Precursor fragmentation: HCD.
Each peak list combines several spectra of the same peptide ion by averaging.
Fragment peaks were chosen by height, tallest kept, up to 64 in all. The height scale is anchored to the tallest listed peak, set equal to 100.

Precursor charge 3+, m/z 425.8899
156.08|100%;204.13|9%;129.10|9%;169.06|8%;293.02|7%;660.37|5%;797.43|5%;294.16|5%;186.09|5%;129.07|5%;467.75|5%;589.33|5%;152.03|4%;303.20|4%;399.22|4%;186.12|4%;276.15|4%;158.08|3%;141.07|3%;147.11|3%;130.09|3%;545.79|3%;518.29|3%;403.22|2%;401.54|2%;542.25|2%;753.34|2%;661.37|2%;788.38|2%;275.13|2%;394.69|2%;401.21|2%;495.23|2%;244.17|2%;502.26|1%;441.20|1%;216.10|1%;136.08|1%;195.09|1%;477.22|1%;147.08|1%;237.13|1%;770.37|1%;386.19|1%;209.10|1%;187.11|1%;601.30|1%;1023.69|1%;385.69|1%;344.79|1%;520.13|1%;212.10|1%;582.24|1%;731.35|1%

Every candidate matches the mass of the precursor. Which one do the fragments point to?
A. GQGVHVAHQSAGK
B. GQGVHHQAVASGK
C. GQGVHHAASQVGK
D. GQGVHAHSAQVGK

Pick C, GQGVHHAASQVGK. b and y ion matches: 7 for A, 8 for B, 11 for C and 9 for D.

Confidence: very strong, 99%
Assignments: 204.13 (y2); 129.10 (y1-H2O); 169.06 (b2-NH3); 660.37 (y7); 797.43 (y8); 294.16 (int GVH); 186.09 (b2); 467.75 (y9^2+); 589.33 (y6); 303.20 (y3); 399.22 (y8^2+); 186.12 (y2-H2O); 147.11 (y1); 130.09 (y1-NH3); 545.79 (y11^2+); 518.29 (y5); 661.37 (y7 iso1); 187.11 (y2-NH3); 601.30 (y12-NH3^2+)